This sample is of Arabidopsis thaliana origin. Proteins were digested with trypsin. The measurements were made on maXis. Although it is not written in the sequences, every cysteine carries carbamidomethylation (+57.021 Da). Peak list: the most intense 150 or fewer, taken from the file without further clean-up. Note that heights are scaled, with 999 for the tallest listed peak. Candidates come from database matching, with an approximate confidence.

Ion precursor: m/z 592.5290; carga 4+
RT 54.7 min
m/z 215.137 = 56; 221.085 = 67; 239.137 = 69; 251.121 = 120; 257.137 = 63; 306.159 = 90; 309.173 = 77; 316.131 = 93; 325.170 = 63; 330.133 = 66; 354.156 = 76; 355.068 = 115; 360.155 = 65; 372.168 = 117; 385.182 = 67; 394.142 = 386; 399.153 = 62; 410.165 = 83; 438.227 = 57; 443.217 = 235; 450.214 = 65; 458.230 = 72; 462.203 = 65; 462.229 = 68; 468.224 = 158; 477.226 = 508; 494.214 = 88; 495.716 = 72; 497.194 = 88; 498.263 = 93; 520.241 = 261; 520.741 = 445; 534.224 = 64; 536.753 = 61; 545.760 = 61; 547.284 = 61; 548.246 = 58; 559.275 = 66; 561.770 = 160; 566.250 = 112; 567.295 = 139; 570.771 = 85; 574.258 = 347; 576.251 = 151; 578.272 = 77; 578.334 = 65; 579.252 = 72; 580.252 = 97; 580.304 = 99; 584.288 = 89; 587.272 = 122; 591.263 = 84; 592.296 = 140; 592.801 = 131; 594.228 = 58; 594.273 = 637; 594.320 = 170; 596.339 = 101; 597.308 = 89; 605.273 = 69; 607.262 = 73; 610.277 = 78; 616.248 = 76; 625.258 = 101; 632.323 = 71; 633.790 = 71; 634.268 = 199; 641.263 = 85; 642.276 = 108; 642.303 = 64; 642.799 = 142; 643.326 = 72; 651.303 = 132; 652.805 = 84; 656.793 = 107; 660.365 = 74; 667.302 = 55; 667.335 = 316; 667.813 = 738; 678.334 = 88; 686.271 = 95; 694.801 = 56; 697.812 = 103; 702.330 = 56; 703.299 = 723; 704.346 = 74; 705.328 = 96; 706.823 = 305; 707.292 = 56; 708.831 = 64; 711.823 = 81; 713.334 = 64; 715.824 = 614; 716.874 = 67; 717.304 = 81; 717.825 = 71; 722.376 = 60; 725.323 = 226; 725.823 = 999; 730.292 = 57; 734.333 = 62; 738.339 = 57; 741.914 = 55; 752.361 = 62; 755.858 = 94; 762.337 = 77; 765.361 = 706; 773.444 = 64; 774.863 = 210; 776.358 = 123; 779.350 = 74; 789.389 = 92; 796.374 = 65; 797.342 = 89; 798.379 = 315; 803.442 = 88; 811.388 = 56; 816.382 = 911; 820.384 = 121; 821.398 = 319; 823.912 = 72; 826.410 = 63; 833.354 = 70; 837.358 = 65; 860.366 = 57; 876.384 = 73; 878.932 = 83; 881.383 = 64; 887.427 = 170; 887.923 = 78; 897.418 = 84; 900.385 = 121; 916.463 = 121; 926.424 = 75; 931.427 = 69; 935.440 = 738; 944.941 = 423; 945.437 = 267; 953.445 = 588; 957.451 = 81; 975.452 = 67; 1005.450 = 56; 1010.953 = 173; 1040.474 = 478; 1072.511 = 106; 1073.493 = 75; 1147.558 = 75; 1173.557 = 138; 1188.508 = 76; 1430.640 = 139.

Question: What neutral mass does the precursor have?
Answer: 2366.087 Da, found by subtracting 1.00728 from the m/z and multiplying the difference by 4.

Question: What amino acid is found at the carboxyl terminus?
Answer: Lysine (K)

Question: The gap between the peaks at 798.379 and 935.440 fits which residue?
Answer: Delta = 137.061; match: histidine (H) (residue mass 137.059).

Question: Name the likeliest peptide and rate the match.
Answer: {"TVFMDMLVEQTHHMSTFNAK": "99%"}

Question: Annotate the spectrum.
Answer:
y6-H2O++: 325.17
int(DML): 360.16
int(FMD): 394.14
y4-NH3: 462.23
y8++: 468.22
y9++: 536.75
b5-H2O: 576.25
y10-H2O++: 578.27
y5: 580.30
y10++: 587.27
y11-H2O++: 642.30
y11-NH3++: 642.80
y11++: 651.30
y6: 667.34
y12-H2O++: 706.82
b6-H2O: 707.29
y12++: 715.82
y13++: 765.36
b13-H2O++: 776.36
y7: 798.38
b7-H2O: 820.38
y15++: 887.43
y15++ M+1: 887.92
y8: 935.44
b16++: 944.94
b16++ M+1: 945.44
y9: 1072.51
y10: 1173.56
y12: 1430.64

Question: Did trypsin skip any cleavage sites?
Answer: Zero.

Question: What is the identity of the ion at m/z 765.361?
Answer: m/z 765.361 is identified as y13++, representing the last 13 residues (VEQTHHMSTFNAK), charge 2+.

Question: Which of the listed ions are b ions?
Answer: b16.